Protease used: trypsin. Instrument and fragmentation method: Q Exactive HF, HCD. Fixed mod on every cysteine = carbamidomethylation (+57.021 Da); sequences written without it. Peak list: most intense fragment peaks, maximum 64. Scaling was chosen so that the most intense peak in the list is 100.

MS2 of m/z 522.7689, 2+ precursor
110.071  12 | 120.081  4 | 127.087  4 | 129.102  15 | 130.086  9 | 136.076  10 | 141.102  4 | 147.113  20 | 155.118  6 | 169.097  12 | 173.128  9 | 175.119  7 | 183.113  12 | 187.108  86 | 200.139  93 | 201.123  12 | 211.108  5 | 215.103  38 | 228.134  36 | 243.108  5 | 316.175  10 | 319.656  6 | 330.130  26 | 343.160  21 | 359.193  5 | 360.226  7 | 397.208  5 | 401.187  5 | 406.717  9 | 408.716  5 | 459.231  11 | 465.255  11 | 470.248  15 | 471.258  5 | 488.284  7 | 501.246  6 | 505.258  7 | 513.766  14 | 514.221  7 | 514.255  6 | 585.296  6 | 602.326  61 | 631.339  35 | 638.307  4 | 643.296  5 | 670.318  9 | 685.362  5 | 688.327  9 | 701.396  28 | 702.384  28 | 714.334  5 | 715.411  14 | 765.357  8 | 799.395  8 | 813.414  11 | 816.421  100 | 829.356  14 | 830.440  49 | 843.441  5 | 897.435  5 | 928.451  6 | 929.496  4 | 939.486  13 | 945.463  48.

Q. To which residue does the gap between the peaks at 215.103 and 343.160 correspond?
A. The gap amounts to 128.057; the matching residue is glutamine (Q) at residue mass 128.059.

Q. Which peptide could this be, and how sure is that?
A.
1) DVQAPSSNVK [confident, 99%]

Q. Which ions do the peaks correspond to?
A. 129.102 [y1-H2O], 130.086 [y1-NH3], 147.113 [y1], 187.108 [a2], 215.103 [b2], 316.175 [y6++], 343.160 [b3], 360.226 [y3], 406.717 [y8-H2O++], 465.255 [y9++], 513.766 [parent-H2O++], 514.255 [parent-NH3++], 631.339 [y6], 685.362 [y7-NH3], 702.384 [y7], 813.414 [y8-NH3], 830.440 [y8], 929.496 [y9]
Probably mixed in: NLDVSRPDK, 2+, precursor 522.28. Ions: 228.134 [b2], 359.193 [y3], 602.326 [y5], 701.396 [y6], 816.421 [y7]